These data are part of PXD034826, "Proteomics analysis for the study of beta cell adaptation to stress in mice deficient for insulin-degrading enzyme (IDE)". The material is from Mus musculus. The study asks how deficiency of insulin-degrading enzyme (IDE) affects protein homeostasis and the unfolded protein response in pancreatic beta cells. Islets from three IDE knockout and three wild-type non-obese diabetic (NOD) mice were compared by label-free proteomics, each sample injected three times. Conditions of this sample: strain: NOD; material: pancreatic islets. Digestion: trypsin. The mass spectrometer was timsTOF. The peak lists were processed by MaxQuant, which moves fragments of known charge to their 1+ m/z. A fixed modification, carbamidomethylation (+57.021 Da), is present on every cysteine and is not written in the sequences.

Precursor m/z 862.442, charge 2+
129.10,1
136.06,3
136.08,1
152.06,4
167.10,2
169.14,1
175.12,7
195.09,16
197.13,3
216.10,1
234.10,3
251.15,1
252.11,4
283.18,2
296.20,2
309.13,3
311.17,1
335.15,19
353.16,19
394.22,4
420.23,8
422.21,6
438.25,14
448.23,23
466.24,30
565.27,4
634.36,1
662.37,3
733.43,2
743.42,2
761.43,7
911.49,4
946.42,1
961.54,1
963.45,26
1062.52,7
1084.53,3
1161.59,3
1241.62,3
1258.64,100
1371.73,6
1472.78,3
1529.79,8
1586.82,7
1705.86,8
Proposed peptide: HGGTIPVVPTAEFQDR - very high, 99%
Modified residues: none | Monoisotopic mass: 1722.8689 Da | Intensity explained: 86% | Bonds covered: 10 of 15 | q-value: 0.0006 | Measured neutral mass: 1722.869 Da | Order taken from the database: P9-E12, F13-D15
Peak assignments:
a2 167.10
y1 175.12
b2 195.09
int GGT 216.10
b3-H2O 234.10
b3 252.11
int PVV 296.20
b4-H2O 335.15
b4 353.16
a5 438.25
b5-H2O 448.23
b5 466.24
y4 565.27
a7 634.36
b7 662.37
a8 733.43
b8-H2O 743.42
b8 761.43
y8-NH3 946.42
y8 963.45
y9 1062.52
y10 1161.59
y11-NH3 1241.62
y11 1258.64
y12 1371.73
y13 1472.78
y14 1529.79
y15 1586.82